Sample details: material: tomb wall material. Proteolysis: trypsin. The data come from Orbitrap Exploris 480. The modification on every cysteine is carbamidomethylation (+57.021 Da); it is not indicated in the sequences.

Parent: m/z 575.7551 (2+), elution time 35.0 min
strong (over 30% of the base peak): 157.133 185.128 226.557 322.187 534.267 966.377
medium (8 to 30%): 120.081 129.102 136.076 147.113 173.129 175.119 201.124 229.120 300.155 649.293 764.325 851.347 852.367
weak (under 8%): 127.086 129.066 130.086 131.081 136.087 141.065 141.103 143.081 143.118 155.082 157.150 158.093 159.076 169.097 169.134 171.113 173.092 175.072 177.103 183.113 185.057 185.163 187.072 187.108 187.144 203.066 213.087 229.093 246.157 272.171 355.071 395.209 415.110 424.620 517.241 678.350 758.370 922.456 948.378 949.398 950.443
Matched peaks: 157.133 a2, 534.267 y4, 322.187 y2, 966.377 y8, 185.128 b2, 175.119 y1, 851.347 y7, 120.081 F immonium, 649.293 y5, 201.124 int. LD-28, 764.325 y6, 300.155 b3, 229.120 int. LD, 203.066 int. DS, 175.072 int. DS-28, 158.093 y1-17, 517.241 y4-17, 213.087 int. DP, 185.057 int. DS-18
Ranked matches:
1. ALDSDDPDFR [firm, 99%]
Modified residues: none; Calculated monoisotopic mass: 1149.4938 Da; Error: +1.6 ppm; Share of listed intensity explained: 65%; Bond coverage: 7 of 9; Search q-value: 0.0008; Stretches of unproven order: A1-L2, P7-D8